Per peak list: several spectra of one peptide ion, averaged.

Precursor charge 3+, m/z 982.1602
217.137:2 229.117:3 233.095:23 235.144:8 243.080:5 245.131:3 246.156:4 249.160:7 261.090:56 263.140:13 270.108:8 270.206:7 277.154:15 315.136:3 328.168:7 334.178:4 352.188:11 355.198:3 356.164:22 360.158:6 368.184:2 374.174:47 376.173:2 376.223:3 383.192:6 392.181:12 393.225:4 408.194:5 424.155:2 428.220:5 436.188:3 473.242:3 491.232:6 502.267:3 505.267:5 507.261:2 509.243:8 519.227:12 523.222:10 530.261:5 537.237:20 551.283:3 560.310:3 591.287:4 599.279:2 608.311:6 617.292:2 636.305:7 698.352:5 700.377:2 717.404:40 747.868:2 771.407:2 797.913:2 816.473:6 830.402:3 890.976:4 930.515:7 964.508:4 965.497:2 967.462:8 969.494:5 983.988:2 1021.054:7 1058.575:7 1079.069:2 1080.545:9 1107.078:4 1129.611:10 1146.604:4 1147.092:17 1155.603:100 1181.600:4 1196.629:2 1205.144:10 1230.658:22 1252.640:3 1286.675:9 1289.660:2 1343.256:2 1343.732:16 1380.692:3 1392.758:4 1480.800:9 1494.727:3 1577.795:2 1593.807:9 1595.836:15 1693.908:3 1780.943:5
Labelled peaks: 246.156 = y2 +AR | 393.225 = y3 +F | 717.404 = y6 +PNL | 816.473 = y7 +V | 930.515 = y8 +N | 1058.575 = y9 +Q | 1129.611 = y10 +A | 1230.658 = y11 +T | 1343.732 = y12 +L | 1480.800 = y13 +H | 1595.836 = y14 +N[+0.9840] | 243.080 = b2 +E[-18.0106]M | 356.164 = b3 +I | 519.227 = b4 +Y | 700.377 = y6-NH3 | 328.168 = a3 | 491.232 = a4 | 334.178 = int(FSV) | 376.223 = int(IYV) | 408.194 = int(MIY) | 507.261 = int(MIYV)
Ranked matches: {"E[-18.0106]MIYVP[+15.9949]GDLFSVN[+0.9840]HLTAQNVPNLFAR": 0.85, "E[-18.0106]M[+15.9949]IYVPGDLFSVN[+0.9840]HLTAQNVPNLFAR": 0.15}
Mods: cyclisation to pyroglutamate on E1, oxidation on P6 and deamidation on N13
Share of listed intensity explained: 26%
Backbone bonds with an ion: 14 of 25
Organism: Escherichia coli
Residues the ladder does not order: E1-M2, V5-V12, P21-L23, A25-R26

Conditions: Origin (species): Escherichia coli. These are HCD spectra.